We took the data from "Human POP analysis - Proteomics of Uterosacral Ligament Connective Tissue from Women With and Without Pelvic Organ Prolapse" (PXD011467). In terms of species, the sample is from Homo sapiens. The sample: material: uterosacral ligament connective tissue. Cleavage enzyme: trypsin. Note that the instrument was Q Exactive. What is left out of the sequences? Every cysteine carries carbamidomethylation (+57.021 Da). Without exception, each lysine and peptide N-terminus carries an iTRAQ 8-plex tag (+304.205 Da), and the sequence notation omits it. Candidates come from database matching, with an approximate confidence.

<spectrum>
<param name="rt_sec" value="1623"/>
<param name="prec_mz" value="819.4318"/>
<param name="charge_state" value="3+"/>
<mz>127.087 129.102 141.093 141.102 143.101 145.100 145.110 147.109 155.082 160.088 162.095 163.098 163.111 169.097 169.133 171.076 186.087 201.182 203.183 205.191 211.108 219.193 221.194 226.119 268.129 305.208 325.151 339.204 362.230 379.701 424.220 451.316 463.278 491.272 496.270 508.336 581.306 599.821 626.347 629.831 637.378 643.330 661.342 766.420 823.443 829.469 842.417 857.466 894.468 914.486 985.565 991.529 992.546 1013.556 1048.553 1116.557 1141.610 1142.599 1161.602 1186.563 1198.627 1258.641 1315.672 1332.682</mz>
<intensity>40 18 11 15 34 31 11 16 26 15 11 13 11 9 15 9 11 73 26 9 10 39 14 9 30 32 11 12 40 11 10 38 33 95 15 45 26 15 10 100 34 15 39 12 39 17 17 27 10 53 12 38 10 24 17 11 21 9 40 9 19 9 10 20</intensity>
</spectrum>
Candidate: GEP(+15.99)GPVGVQGPP(+15.99)GPAGEEGK
Match confidence: moderate
Neutral mass: 2455.274 Da
Marked peaks:
int. GP-CO: 127.087
int. PA-CO: 141.102
int. GP: 155.082
int. PA: 169.097
int. P(+15.99)G: 171.076
int. QG: 186.087
int. PP(+15.99): 211.108
int. GPA: 226.119
int. P(+15.99)GP: 268.129
cleaved tag: 305.208
int. GPP(+15.99)G: 325.151
b1: 362.230
int. P(+15.99)GPVG: 424.220
y1: 451.316
a2: 463.278
b2: 491.272
y7^2+: 496.270
y2: 508.336
y9^2+: 581.306
y10^2+: 629.831
y3: 637.378
b4-H2O: 643.330
b4: 661.342
y4: 766.420
y5: 823.443
a6: 829.469
b6: 857.466
y6: 894.468
b7: 914.486
y7: 991.529
b8: 1013.556
y8: 1048.553
b9: 1141.610
y9: 1161.602
b10: 1198.627
y10: 1258.641
y11: 1315.672